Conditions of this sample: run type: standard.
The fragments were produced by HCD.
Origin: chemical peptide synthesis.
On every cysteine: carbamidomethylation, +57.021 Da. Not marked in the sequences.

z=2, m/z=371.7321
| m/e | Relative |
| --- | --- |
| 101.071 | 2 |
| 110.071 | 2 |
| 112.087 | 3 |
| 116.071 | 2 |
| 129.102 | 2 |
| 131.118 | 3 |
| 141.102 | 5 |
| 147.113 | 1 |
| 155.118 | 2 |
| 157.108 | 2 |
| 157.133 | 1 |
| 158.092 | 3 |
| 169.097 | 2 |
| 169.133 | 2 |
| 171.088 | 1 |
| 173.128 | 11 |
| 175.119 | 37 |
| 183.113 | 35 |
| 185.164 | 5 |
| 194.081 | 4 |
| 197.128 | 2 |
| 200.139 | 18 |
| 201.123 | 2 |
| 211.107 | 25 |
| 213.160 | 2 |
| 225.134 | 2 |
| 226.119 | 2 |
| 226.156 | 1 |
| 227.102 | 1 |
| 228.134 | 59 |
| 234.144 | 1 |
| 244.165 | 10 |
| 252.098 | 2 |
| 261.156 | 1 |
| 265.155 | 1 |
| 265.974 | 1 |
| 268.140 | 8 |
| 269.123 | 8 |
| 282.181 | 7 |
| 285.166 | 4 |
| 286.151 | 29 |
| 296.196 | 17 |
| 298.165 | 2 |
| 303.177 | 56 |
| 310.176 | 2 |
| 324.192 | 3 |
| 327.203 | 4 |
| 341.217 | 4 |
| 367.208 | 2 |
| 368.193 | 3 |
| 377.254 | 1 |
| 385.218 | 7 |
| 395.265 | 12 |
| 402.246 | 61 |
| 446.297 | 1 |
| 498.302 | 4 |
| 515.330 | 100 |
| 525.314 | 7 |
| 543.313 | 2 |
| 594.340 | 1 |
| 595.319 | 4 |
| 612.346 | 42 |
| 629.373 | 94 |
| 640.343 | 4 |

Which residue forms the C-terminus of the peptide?
That is arginine (R).

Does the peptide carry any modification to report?
No.

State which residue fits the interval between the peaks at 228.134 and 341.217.
A gap of 113.083 fits leucine or isoleucine (L/I), residue mass 113.084.

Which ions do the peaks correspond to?
y1 (175.119), y2 (303.177), y3 (402.246), y4 (515.330), y5 (629.373), b2 (228.134), b3 (341.217), y1-H2O (157.108), y1-NH3 (158.092), y2-H2O (285.166), y2-NH3 (286.151), y3-NH3 (385.218), y4-NH3 (498.302), y5-NH3 (612.346), b2-NH3 (211.107), b3-NH3 (324.192), a2 (200.139), int(LV-CO) (185.164), int(LV) (213.160), int(NLV) (327.203), immonium Q (101.071), immonium R-NH3 (112.087)

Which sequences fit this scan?
LNLVQR (prob. 0.99)

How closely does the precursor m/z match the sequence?
We calculate m/z 371.7321, so the error is -0.1 ppm.

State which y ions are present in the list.
y1, y2, y3, y4 and y5.

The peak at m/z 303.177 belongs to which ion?
m/z 303.177: y2, the last 2 residues (QR), charge 1+.